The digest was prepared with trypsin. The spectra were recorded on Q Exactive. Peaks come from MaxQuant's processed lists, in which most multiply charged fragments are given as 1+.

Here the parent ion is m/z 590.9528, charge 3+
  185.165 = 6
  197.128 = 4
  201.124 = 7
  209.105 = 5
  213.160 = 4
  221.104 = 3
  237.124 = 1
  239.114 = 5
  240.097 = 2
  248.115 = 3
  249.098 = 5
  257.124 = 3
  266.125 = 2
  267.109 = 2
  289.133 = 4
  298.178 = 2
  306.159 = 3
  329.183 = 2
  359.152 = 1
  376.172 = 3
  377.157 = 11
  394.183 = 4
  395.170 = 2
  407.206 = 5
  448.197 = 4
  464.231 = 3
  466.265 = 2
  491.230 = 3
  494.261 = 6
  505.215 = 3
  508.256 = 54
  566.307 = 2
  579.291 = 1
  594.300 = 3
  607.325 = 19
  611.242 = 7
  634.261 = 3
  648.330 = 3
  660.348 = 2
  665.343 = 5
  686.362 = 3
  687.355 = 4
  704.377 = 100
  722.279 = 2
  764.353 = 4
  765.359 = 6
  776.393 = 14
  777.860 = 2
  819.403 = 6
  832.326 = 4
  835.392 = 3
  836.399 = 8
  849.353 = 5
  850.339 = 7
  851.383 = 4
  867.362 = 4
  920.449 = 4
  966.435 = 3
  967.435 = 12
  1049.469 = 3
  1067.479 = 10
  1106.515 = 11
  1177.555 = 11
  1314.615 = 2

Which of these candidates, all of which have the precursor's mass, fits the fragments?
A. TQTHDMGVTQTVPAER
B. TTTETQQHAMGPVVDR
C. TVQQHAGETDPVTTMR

C; TVQQHAGETDPVTTMR.

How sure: high, 99%
Explained peaks: 704.38 -> y6 | 508.26 -> y4 | 607.33 -> y5 | 1106.52 -> y10 | 1177.56 -> y11 | 1067.48 -> b10 | 201.12 -> b2 | 819.40 -> y7 | 209.11 -> int. HA | 407.21 -> y3 | 665.34 -> b6 | 289.13 -> y2-NH3 | 394.18 -> int. QQH | 197.13 -> int. PV | 920.45 -> y8 | 687.36 -> y6-NH3 | 306.16 -> y2 | 594.30 -> b5 | 1049.47 -> b10-H2O | 491.23 -> y4-NH3 | 257.12 -> int. QQ | 686.36 -> y6-H2O | 329.18 -> b3 | 266.13 -> int. QH | 298.18 -> int. PVT | 395.17 -> int. HAGE | 1314.62 -> y12 | 566.31 -> a5